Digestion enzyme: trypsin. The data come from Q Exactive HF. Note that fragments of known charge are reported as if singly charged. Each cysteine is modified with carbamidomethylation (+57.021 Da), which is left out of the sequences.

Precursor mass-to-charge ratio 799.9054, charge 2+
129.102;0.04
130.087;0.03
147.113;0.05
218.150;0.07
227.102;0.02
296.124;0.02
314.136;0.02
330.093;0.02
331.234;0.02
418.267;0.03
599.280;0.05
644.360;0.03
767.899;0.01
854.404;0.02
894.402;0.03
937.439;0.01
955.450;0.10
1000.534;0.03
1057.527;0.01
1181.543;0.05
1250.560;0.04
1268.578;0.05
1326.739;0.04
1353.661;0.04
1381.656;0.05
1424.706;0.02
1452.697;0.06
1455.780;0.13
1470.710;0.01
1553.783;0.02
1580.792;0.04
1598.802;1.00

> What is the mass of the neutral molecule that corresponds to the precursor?
Mass (neutral) 1597.796 Da, computed as (m/z − 1.00728) × 2.

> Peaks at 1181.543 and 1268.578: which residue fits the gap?
gap=87.035; residue=serine (S); residue mass=87.032

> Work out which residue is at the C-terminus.
K (lysine).

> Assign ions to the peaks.
mz,ion
129.10,y(1)-H2O
130.09,y(1)-NH3
147.11,y(1)
218.15,y(2)
227.10,int(PE)
296.12,int(PES-H2O)
314.14,int(PES)
330.09,b(3)
331.23,y(3)
418.27,y(4)
599.28,b(5)
644.36,y(6)
854.40,b(8)
937.44,b(9)-H2O
955.45,b(9)
1000.53,y(10)
1181.54,b(11)
1250.56,b(12)-H2O
1268.58,b(12)
1326.74,y(13)
1353.66,a(13)
1381.66,b(13)
1424.71,a(14)
1452.70,b(14)
1455.78,y(14)
1598.80,p

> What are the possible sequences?
(fo)-DEGIRPGTTPESLAK [85%] / something else [15%]